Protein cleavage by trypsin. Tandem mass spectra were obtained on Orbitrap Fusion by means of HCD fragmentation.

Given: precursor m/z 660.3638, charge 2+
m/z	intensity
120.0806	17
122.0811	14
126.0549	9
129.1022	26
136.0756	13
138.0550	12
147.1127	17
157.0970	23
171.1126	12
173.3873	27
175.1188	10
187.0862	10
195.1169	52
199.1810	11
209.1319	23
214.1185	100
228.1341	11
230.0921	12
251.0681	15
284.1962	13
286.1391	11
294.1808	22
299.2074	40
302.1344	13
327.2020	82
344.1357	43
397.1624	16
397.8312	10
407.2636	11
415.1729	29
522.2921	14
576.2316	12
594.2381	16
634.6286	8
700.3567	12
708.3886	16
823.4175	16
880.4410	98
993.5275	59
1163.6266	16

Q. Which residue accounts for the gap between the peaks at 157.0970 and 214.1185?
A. Measured gap 57.0215 versus residue mass 57.0215: a match to glycine (G).

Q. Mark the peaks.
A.
b2: 214.1185
y8: 880.4410
b3: 327.2020
y9: 993.5275
a3: 299.2074
a1: 129.1022
b1: 157.0970
y2: 294.1808
y1: 147.1127
Imm-F: 120.0806
y11: 1163.6266
y6: 708.3886
y7: 823.4175
y4: 522.2921
GLL internal: 284.1962
DSV internal: 302.1344
GL internal: 171.1126
LGD internal: 286.1391
y3: 407.2636

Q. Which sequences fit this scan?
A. [Carbamyl]-LGLLGDSVDIFK (90%)

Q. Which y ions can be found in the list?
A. y1, y2, y3, y4, y6, y7, y8, y9 and y11.

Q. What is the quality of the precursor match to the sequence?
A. Theoretical m/z = 660.3639, thus error = -0.2 ppm.

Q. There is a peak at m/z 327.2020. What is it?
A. The ion at m/z 327.2020 is b3, corresponding to the first 3 residues (LGL), charge 1+.